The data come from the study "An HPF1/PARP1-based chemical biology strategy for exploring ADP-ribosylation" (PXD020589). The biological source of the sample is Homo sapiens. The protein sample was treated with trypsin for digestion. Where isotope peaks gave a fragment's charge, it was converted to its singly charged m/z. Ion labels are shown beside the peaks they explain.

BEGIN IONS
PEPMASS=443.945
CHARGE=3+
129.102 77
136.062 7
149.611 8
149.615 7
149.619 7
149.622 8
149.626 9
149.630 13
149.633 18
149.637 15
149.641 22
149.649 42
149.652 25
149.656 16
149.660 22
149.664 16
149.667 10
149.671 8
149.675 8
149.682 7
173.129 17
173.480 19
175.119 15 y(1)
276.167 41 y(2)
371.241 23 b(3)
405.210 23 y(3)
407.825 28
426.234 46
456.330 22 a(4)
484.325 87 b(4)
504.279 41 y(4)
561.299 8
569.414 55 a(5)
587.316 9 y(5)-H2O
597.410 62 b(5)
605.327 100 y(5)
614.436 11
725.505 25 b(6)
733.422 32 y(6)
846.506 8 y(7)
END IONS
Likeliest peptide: RTLLIKTVETR (prob. 0.99)
Mods: none; Elemental formula: C58H108N18O17; Share of listed intensity explained: 54%; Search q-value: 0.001; Species: Homo sapiens; Precursor neutral mass: 1328.813 Da; Residues whose order the peaks leave open: R1-L3